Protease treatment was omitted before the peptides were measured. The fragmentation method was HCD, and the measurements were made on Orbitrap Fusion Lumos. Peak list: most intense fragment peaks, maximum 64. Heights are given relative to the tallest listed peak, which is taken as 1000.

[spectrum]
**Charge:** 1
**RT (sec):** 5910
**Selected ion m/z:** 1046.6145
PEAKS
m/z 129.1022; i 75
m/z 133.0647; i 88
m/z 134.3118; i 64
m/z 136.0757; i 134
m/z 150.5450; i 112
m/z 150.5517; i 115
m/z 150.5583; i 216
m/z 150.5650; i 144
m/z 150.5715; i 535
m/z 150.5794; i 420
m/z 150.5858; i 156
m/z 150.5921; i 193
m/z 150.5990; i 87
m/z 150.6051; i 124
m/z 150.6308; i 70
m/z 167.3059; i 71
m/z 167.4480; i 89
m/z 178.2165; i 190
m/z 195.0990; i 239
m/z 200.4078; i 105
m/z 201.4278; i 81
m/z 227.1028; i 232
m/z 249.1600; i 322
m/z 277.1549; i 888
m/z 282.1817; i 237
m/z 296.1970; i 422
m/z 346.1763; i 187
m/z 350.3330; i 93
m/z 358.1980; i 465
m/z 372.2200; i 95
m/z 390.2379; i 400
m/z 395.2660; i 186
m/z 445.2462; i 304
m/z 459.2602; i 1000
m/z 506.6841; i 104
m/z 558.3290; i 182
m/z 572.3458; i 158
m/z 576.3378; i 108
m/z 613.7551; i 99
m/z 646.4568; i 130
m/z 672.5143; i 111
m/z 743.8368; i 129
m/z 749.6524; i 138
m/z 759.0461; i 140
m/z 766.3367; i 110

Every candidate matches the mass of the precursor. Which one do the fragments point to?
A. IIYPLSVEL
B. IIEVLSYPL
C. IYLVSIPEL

C = IYLVSIPEL. Matched b and y fragment ions: 1 for A, 0 for B and 4 for C.

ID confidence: very high, 98%
Marked peaks: 136.0757 (imm. Y), 249.1600 (a2), 277.1549 (b2), 358.1980 (y3), 390.2379 (b3), 558.3290 (b5-H2O), 576.3378 (b5)